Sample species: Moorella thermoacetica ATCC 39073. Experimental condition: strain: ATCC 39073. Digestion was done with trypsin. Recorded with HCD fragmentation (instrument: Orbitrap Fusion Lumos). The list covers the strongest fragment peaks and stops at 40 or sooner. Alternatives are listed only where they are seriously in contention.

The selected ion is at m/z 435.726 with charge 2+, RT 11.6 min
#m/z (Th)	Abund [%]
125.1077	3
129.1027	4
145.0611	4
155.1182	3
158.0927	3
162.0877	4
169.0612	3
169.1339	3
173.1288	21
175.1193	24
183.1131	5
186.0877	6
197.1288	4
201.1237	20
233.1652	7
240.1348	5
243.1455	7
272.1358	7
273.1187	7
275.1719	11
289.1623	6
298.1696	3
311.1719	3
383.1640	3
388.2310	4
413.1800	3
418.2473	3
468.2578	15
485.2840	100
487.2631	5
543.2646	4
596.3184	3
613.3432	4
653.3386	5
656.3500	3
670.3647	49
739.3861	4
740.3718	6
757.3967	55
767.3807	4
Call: VDLSSGHR
Match probability: 0.90
Modifications: none | Calculated monoisotopic mass: 869.4355 Da | Intensity explained: 9% | Cleavages seen: 3 of 7 | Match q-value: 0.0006 | Protein match: Uncharacterized protein (Moth_0359, Q2RLJ6) | Location: 68-75 | Observed mass: 869.437 Da
Ions assigned:
175.1193	y1+
272.1358	y5++
543.2646	y5+
158.0927	y1-NH3+
656.3500	y6+
Further peaks fit a co-eluting peptide: LSGQPVNR, charge 2, m/z 435.74; its peaks: b2+ 201.1237, y2+ 289.1623, y3+ 388.2310, y4+ 485.2840, y5+ 613.3432, y6+ 670.3647, y7+ 757.3967